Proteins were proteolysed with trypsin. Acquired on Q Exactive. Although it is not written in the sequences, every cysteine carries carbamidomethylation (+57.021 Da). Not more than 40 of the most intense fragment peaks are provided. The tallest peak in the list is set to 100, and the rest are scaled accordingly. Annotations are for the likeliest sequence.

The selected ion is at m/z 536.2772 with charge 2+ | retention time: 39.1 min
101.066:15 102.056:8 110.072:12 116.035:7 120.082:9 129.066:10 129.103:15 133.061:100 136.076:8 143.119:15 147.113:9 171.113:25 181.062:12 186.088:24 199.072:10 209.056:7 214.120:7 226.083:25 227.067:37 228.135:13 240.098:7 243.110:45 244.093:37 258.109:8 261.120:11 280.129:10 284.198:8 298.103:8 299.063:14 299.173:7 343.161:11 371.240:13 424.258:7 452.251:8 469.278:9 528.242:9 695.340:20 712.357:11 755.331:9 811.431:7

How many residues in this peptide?
10 residues.

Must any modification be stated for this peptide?
No, there is none to report.

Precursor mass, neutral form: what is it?
Take the m/z, subtract 1.00728, multiply what remains by 2, and you get 1070.540 Da.

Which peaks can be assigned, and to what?
133.061 y1 +N, 261.120 y2 +Q, 171.113 b2 +LG, 284.198 b3 +L, 469.278 b5 +GQ, 811.431 b8 +ENV, 116.035 y1-17, 243.110 y2-18, 244.093 y2-17, 343.161 y3-17, 452.251 b5-17, 695.340 b7-17, 143.119 a2, 186.088 int. GQ, 214.120 int. NV, 228.135 int. VQ, 240.098 int. QE-18, 258.109 int. QE, 299.173 int. LGQ, 102.056 immonium E

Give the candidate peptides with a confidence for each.
LGLGQENVQN
Match confidence: near certain, 99%

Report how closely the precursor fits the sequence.
The theoretical value, m/z 536.2751, yields a relative error of +3.9 ppm.

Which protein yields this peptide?
Uncharacterized protein (FUT82_05110, A0A0B7GZV5, Treponema phagedenis), residues 87 to 96.

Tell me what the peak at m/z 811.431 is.
m/z 811.431: b8, the first 8 residues (LGLGQENV), charge 1+.

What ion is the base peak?
Peak at m/z 133.061, assigned y1: the last residue (N), charge 1+.